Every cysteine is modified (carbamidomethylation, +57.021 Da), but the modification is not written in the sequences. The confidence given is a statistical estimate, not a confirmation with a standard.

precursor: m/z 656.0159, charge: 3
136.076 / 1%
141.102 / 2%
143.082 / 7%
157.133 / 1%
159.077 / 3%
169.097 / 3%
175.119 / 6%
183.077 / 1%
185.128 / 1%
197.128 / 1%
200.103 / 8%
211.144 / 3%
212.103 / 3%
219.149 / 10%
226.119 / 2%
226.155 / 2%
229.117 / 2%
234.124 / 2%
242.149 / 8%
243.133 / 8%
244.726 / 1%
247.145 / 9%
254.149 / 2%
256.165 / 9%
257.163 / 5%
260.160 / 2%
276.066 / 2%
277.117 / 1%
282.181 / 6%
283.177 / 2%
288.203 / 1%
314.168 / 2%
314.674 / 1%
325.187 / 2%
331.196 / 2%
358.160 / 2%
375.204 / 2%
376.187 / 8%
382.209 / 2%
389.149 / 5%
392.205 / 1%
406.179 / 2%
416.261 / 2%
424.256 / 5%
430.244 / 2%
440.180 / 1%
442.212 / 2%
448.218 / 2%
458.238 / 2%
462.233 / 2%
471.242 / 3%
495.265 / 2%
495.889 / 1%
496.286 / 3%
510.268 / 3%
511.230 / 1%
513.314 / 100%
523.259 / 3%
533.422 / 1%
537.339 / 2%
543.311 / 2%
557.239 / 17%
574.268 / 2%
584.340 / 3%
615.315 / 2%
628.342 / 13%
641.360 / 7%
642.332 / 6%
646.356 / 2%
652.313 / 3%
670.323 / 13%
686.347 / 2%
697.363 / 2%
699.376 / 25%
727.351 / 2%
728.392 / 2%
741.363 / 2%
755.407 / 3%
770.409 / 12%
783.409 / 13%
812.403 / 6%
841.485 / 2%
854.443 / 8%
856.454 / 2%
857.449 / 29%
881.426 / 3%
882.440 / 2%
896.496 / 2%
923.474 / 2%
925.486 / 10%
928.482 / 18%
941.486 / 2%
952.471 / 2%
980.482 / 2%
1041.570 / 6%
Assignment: AALPALCDLLASAADPQIR
How sure: near certain
Modifications: only the fixed ones | Elemental formula: C85H144N24O27S | Theoretical neutral mass: 1965.0353 Da | Protein's organism: Homo sapiens
Annotation: 141.10 int. PA-CO | 143.08 b2 | 157.13 int. AL-CO | 159.08 int. AS | 169.10 int. PA | 175.12 y1 | 185.13 int. AL | 211.14 int. LP | 226.12 int. PQ | 229.12 int. DL | 242.15 int. QI | 256.17 b3 | 257.16 y4++ | 276.07 int. CD | 282.18 int. ALP | 288.20 y2 | 314.67 y5++ | 389.15 int. LCD | 416.26 y3 | 424.26 b5 | 442.21 int. PALC | 496.29 y4-NH3 | 513.31 y4 | 537.34 b6 | 557.24 int. PALCD | 628.34 y5 | 670.32 int. PALCDL | 697.36 b7 | 699.38 y6 | 770.41 y7 | 812.40 b8 | 857.45 y8 | 925.49 b9 | 928.48 y9 | 1041.57 y10

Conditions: The sample originates from Homo sapiens. Recorded for this sample: run type: fraction series; strain: Hep3B; material: cells; health: hepatocellular carcinoma; method: Q Exactive, data-dependent LC-MS/MS; fraction: fraction 17. Acquired with HCD fragmentation.